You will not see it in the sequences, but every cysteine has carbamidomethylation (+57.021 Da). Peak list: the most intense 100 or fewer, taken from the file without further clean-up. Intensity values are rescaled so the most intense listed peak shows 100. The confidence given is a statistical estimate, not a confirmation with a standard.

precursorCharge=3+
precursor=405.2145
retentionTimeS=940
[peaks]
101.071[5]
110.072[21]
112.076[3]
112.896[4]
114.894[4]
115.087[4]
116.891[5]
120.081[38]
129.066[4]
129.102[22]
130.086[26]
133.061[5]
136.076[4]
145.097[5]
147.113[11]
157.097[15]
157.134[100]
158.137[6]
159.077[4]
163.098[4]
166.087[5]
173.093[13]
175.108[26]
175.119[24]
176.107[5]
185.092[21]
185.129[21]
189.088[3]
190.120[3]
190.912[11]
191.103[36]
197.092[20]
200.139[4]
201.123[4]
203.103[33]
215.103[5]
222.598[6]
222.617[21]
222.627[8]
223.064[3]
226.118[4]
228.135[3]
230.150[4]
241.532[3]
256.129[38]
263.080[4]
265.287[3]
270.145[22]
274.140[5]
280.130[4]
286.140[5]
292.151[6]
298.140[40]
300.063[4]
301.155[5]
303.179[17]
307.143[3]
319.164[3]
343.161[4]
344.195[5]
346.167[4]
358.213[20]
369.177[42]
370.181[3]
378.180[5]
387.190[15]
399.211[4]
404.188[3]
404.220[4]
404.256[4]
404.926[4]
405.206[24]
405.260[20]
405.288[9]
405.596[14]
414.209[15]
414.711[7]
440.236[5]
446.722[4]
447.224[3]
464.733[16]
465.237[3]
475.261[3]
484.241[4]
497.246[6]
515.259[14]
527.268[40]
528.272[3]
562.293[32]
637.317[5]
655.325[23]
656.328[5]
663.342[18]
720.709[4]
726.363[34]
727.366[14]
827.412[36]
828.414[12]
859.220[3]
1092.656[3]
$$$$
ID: AITTTAQSHQR, probability 0.99
Mods: none
Formula: C49H84N18O18
Precursor error: +0.5 ppm
Matched intensity: 39%
Bond coverage: 9 of 10
Measured neutral mass: 1212.622 Da
Interpreted peaks: 101.07 -> imm(Q) | 110.07 -> imm(H) | 157.13 -> a2 | 158.14 -> a2 iso1 | 175.12 -> y1 | 185.13 -> b2 | 256.13 -> int(TTA-H2O) | 274.14 -> int(TTA) | 303.18 -> y2 | 319.16 -> y5-H2O++ | 399.21 -> precursor-H2O+++ | 414.21 -> y7++ | 414.71 -> y7++ iso1 | 440.24 -> y3 | 464.73 -> y8++ | 465.24 -> y8++ iso1 | 515.26 -> y9++ | 527.27 -> y4 | 528.27 -> y4 iso1 | 637.32 -> y5-H2O | 655.33 -> y5 | 656.33 -> y5 iso1 | 726.36 -> y6 | 727.37 -> y6 iso1 | 827.41 -> y7 | 828.41 -> y7 iso1

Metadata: Organism(s): Homo sapiens. Sample conditions: material: bladder tissue; method: LC-MS/MS, Q Exactive HF. Dissociation method: HCD.